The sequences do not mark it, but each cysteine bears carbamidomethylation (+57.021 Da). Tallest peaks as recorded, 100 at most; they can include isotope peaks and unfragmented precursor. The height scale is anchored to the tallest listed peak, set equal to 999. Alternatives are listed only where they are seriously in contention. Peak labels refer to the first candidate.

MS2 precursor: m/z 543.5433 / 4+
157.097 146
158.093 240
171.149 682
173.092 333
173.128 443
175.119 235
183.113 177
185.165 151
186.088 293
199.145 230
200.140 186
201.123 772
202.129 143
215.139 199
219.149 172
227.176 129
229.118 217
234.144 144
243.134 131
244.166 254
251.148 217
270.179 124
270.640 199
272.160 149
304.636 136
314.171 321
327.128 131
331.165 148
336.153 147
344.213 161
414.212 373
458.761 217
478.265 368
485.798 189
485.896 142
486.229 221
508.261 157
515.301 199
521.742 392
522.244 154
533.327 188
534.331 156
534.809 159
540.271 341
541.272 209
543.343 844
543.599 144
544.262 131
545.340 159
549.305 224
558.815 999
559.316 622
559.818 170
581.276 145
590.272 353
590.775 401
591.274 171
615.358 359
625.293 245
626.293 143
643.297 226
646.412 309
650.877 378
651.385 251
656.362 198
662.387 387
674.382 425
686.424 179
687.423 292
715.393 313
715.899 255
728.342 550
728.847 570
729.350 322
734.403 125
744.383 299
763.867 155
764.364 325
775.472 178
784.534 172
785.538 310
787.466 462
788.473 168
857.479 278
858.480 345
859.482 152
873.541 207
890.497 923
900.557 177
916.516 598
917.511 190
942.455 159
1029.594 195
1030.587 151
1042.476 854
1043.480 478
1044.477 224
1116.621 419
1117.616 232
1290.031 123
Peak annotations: 158.09 [y1-17], 175.12 [y1], 200.14 [y3-17^2], 272.16 [int. AIS], 314.17 [int. EAI], 458.76 [y7^2], 515.30 [y8^2], 545.34 [y4], 558.82 [y9^2], 559.32 [y9^2+i], 559.82 [y9^2+2i], 615.36 [y10^2], 625.29 [b5-18], 626.29 [b5-18+i], 643.30 [b5], 650.88 [y11^2], 651.39 [y11^2+i], 674.38 [y5], 715.39 [y12^2], 715.90 [y12^2+i], 787.47 [y6], 788.47 [y6+i], 916.52 [y7], 917.51 [y7+i], 942.46 [b8], 1029.59 [y8], 1116.62 [y9], 1117.62 [y9+i]
Candidates, best first:
1. EKQQEVEAISLELEELKR	0.99
Mods: none; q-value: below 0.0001; Protein's organism: Cricetulus griseus; Neutral mass: 2170.144 Da; Residues the ladder does not order: E1-E5, E15-K17

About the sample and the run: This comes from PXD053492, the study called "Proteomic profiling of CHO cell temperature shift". Sample: Cricetulus griseus. Sample conditions: strain: CHO-K1 (monoclonal antibody producing); material: cells; medium: SFM-II; treatment: 37 °C (no shift). Digestion of the proteins employed trypsin. Fragmentation: HCD; instrument: Orbitrap Eclipse.